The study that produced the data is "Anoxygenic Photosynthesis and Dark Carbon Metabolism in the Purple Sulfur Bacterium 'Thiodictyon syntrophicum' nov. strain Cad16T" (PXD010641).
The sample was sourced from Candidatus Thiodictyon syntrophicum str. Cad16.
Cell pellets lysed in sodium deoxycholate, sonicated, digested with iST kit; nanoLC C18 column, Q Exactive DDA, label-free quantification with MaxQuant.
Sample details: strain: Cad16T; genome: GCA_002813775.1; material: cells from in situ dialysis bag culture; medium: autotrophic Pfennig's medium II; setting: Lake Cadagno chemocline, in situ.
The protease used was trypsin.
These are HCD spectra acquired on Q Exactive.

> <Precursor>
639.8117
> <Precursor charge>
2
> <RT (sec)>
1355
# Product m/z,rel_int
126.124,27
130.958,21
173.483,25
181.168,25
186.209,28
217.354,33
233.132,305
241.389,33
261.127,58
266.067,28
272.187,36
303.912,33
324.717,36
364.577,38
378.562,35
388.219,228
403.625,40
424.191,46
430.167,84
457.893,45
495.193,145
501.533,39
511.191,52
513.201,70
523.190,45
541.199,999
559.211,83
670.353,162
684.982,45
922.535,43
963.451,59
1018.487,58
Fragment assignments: 388.22 = y4; 670.35 = y7 +PGQ; 1018.49 = y10 +YAN; 261.13 = b2 +M(ox)I; 424.19 = b3 +Y; 233.13 = a2
Assignment: M(ox)IYANPGQPGSK, strong, 90%
Elemental formula: C55H87N15O18S; Calculated monoisotopic mass: 1277.6074 Da; Mass error: +1.1 ppm; Intensity explained: 28%; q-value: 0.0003; Observed mass: 1277.609 Da; Residues whose order the peaks leave open: M1-I2, A4-N5, P6-Q8, P9-K12